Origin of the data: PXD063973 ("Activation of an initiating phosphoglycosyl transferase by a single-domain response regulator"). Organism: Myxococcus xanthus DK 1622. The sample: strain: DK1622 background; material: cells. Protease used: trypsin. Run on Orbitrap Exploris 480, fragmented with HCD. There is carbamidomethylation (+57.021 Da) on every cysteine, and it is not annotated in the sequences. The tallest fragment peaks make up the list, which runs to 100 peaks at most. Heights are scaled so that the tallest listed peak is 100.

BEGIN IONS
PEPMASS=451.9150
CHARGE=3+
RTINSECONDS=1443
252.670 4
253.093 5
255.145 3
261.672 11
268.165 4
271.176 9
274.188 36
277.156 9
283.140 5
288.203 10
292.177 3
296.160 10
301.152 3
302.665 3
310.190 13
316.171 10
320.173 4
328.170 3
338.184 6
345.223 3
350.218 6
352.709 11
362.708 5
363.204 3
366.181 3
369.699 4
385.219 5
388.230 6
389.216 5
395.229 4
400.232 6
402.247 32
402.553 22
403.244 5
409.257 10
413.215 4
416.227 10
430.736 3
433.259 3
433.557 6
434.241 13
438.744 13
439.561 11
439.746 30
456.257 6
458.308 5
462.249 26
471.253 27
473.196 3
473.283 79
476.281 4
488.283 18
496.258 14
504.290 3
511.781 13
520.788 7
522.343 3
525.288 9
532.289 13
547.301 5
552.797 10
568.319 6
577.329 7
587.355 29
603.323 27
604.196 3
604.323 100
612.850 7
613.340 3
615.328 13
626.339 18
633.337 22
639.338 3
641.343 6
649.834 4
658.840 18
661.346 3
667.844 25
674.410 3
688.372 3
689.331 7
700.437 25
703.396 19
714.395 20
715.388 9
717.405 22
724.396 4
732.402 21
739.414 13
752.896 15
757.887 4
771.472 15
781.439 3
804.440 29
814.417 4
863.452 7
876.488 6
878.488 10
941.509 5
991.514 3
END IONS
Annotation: 271.176 is y2-NH3+, 288.203 is y2+, 296.160 is b3-H2O+, 302.665 is y5++, 320.173 is internal-VHT-H2O, 338.184 is internal-VHT, 350.218 is internal-LVH, 385.219 is y3-NH3+, 395.229 is b4-H2O+, 402.247 is y3+, 456.257 is y4-NH3+, 462.249 is y8-H2O++, 471.253 is y8++, 473.283 is y4+, 511.781 is y9-H2O++, 520.788 is y9++, 532.289 is b5-H2O+, 568.319 is y10-H2O++, 577.329 is y10++, 604.323 is y5+, 612.850 is y11++, 633.337 is b6-H2O+, 703.396 is y6+, 732.402 is b7-H2O+, 804.440 is y7+, 863.452 is b8-H2O+
Best candidate: EALVHTVMANLR
Probability: 99%
Chemical formula: C58H100N18O17S; Calculated mass: 1352.7235 Da; Precursor error: -0.2 ppm; Bonds covered: 10 of 11; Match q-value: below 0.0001; Protein: Aspartate--tRNA(Asp/Asn) ligase (aspS, Q1D3C3); Organism: Myxococcus xanthus; Stretches of unproven order: L11-R12
Looks chimeric with: MALVVDVR [z=2] - 274.188 is y2+, 316.171 is b3+, 389.216 is y3+, 488.283 is y4+, 587.355 is y5+, 700.437 is y6+, 771.472 is y7+